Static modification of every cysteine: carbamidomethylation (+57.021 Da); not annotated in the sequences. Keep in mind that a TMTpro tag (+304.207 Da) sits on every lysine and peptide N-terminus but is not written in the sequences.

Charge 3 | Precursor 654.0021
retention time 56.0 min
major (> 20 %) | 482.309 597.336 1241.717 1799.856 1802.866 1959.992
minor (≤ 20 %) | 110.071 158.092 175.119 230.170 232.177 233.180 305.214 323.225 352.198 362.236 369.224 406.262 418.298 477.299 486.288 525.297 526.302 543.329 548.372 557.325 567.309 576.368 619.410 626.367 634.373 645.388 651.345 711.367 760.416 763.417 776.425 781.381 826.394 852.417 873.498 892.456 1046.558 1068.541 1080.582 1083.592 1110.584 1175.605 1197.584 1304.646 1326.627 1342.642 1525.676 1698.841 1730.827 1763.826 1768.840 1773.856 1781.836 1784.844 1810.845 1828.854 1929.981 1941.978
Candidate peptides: {"LSEEEAQASAISVGSR plus a sodium ion in place of a proton (+21.982 Da), site not determined": "toss-up, 40%"}
Neutral mass: 1958.984 Da
Peaks accounted for: y1-NH3 at 158.092, y1 at 175.119, cleaved tag at 305.214, b1 at 418.298, b3 at 634.373, b4 at 763.417, y8 at 776.425, y11 at 1046.558, y12 at 1197.584, y13 at 1326.627, b10 at 1342.642, y15-NH3 at 1525.676, b14 at 1698.841, b15-NH3 at 1768.840, precursor at 1959.992

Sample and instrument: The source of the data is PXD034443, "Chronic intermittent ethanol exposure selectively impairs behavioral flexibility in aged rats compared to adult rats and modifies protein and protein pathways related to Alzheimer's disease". Sample: Rattus norvegicus. Recorded for this sample: material: hippocampus; time: aged (70 weeks old at start); tmt mix: ethanol gavage and water gavage rats; fraction: 13. Peptides were produced with trypsin as the protease. MS instrument: Q Exactive HF.